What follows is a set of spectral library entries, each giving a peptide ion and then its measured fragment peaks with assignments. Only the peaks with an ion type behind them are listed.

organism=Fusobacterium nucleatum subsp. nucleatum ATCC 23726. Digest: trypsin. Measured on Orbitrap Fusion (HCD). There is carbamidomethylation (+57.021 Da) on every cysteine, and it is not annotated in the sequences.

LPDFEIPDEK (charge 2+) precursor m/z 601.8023
120.081(186) [immonium F]
129.102(199) [y1-H2O]
130.086(91) [y1-NH3]
147.113(167) [y1]
183.150(103) [a2]
211.145(58) [b2]
258.146(362) [y2-H2O]
276.156(343) [y2]
326.172(88) [b3]
340.188(42) [internal EIP]
342.130(137) [internal PDE]
360.157(111) [internal PDF]
390.203(47) [internal FEI]
391.184(68) [y3]
392.146(126) [internal DFE]
455.216(24) [internal EIPD]
470.226(101) [y4-H2O]
488.237(1000) [y4]
489.199(346) [internal PDFE]
505.231(23) [internal DFEI]
545.260(126) [y9++]
712.353(28) [y6-H2O]
730.364(77) [y6]
877.433(180) [y7]
992.460(206) [y8]
1089.513(36) [y9]
Estimated confidence: secure, 99%